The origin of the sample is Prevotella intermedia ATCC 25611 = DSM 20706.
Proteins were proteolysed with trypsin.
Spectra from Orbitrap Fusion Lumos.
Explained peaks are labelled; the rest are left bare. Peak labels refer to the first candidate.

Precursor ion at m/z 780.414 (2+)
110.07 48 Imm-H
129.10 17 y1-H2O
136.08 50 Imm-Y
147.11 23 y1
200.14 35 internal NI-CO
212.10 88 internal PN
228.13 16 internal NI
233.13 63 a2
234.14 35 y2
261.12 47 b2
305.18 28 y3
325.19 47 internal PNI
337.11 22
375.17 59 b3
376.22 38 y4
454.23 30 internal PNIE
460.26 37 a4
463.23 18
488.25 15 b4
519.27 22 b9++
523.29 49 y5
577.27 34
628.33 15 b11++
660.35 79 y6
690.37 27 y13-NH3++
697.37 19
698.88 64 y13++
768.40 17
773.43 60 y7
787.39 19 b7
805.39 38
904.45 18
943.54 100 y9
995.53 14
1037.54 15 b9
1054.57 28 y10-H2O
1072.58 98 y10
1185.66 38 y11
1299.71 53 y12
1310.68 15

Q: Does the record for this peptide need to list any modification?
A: No, none.

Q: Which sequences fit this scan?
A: YPNIEGIIHFAASK
ID confidence: 0.99
Other possibilities: -

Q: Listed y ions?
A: y1, y2, y3, y4, y5, y6, y7, y9, y10, y11, y12 and y13.